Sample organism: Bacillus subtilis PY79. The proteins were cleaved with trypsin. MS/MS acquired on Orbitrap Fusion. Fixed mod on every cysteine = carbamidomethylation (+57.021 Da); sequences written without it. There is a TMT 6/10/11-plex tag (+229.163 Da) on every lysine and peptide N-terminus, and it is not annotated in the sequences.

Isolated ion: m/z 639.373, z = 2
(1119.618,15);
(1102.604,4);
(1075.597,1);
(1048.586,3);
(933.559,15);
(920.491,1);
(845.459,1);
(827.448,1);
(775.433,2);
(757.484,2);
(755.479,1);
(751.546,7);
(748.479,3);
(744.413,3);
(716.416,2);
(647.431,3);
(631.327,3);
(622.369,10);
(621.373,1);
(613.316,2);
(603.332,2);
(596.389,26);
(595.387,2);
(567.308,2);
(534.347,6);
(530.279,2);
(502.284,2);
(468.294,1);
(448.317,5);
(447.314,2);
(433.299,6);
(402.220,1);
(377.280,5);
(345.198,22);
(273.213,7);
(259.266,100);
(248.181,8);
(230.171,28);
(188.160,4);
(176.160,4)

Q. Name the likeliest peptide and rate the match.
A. N[+0.9840]GQTLTGK - high, 99%

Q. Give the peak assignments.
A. 230.171 is tag ion; 345.198 is b1; 933.559 is y7; 534.347 is y3; 433.299 is y2; 647.431 is y4; 748.479 is y5; 631.327 is b4; 744.413 is b5; 530.279 is b3; 716.416 is a5; 613.316 is b4-H2O; 603.332 is a4; 502.284 is a3; 845.459 is b6; 827.448 is b6-H2O; 402.220 is b2

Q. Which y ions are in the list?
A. y2, y3, y4, y5 and y7.

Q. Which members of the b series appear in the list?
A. b1, b2, b3, b4, b5 and b6.

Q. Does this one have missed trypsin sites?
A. No missed cleavages.